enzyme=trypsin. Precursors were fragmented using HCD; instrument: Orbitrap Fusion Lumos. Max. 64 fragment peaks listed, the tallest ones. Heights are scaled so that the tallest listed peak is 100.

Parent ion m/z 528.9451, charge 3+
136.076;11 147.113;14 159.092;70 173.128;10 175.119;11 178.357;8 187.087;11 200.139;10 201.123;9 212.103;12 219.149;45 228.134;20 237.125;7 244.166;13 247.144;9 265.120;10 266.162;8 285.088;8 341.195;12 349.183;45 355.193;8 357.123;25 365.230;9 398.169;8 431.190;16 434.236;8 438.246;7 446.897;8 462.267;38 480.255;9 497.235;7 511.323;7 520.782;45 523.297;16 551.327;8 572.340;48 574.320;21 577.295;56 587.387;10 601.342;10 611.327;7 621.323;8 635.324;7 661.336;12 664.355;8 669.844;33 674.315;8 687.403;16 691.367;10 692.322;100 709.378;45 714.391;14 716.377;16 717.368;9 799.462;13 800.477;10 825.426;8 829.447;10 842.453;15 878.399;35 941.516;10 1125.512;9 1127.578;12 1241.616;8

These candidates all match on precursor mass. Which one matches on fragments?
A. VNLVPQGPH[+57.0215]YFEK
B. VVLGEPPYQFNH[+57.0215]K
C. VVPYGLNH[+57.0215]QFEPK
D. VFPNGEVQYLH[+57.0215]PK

Answer: D, VFPNGEVQYLH[+57.0215]PK.

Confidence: good, 90%
Peaks accounted for: 136.076: imm. Y; 147.113: y1; 219.149: a2; 244.166: y2; 247.144: b2; 349.183: y5-NH3^2+; 398.169: int(PNGE); 438.246: y3; 446.897: y11^3+; 497.235: int(PNGEV); 551.327: y4; 621.323: y10^2+; 661.336: y11-NH3^2+; 669.844: y11^2+; 714.391: y5; 825.426: y6-NH3; 842.453: y6; 941.516: y7; 1127.578: y9; 1241.616: y10